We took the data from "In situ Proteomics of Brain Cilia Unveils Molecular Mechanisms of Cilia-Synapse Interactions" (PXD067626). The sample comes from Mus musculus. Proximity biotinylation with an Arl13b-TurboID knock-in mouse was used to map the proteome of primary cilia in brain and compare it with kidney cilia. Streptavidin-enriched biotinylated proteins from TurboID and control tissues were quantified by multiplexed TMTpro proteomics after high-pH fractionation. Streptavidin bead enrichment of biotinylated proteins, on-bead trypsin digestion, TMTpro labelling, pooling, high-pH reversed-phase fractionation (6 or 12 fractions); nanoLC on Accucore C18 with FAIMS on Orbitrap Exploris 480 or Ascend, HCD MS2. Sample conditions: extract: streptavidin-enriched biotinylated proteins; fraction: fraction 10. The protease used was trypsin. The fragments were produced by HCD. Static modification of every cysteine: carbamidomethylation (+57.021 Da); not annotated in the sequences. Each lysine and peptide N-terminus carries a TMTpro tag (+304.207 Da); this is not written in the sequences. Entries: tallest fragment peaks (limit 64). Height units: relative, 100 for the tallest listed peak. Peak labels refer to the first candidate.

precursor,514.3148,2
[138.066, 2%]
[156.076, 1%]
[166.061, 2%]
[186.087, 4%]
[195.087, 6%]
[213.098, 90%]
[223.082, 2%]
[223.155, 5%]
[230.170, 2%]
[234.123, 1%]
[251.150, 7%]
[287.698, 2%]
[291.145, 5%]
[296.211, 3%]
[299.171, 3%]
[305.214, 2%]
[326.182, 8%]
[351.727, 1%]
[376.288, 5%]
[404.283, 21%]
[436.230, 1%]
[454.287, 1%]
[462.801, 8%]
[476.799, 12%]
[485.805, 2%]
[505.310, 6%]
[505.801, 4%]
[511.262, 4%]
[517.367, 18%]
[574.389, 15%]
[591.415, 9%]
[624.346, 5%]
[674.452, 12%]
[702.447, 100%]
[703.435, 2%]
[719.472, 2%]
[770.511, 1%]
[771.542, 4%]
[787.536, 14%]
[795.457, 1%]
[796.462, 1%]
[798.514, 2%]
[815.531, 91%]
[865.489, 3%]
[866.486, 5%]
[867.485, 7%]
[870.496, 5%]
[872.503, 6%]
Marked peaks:
mz,ion
213.10,y2
326.18,y3
511.26,y5
624.35,y6
404.28,b1
517.37,b2
574.39,b3
702.45,b4
815.53,b5
476.80,b6(2+)
195.09,y2-H2O
436.23,y4-H2O
376.29,a1
674.45,a4
787.54,a5
505.31,p-H2O(2+)
505.80,p-NH3(2+)
186.09,int GQ
223.16,int LH-CO
251.15,int LH
299.17,int LGQ
305.21,cleaved tag
Top hit: VLGQLHG (0.99)
PTMs: only the fixed ones
Calculated mass: 1026.6147 Da
Bond coverage: 6 of 6
Peptide ends: one end was not made by the enzyme